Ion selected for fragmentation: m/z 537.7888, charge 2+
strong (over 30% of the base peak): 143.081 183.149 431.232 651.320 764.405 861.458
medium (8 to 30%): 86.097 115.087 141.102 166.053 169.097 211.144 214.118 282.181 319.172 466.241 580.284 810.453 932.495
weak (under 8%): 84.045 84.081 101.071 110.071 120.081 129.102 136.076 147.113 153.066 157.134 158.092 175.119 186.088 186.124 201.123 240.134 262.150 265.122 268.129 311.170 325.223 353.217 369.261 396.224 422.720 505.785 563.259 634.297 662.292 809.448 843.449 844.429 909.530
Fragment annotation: y(1) +R 175.12 | y(2) +S 262.15 | y(3) +G 319.17 | y(4) +F 466.24 | y(5) +N 580.28 | y(6) +A 651.32 | y(7) +L 764.41 | y(8) +P 861.46 | y(8)++ 431.23 | y(9) +A 932.50 | b(2) +AA 143.08 | b(3) +A 214.12 | b(4) +P 311.17 | y(1)-NH3 158.09 | y(5)-NH3 563.26 | y(6)-NH3 634.30 | y(8)-H2O 843.45 | y(8)-NH3 844.43 | y(8)-NH3++ 422.72 | a(2) 115.09 | a(3) 186.12 | internal-AP-CO 141.10 | internal-AP 169.10 | internal-PL-CO 183.15 | internal-AN 186.09 | internal-PL 211.14 | internal-AAP 240.13 | internal-APL 282.18 | internal-AAPL 353.22 | internal-PLAN 396.22 | imm L/I 86.10 | imm F 120.08
Best candidate: AAAPLANFGSR
Estimated probability: 99%
Also possible: none in contention
Modified residues: none | Formula: C47H75N15O14 | Theoretical neutral mass: 1073.5618 Da | Precursor mass error: +1.2 ppm | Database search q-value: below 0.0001 | Protein match: Exocyst complex component SEC15 (SMACR_08083, A0A8S8ZQI0) | Location: 763-773 | Neutral mass: 1073.563 Da

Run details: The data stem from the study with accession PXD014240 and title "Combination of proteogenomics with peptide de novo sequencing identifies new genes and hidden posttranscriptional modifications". The sample analysed here came from Sordaria macrospora. Sample details: strain: R19027 (wild type); genotype: wild type; genome: PRJNA391581; material: mycelium; time: 7 days; medium: BMM liquid medium; method: trypsin digestion, pH 8. Enzymatic digestion was performed using trypsin.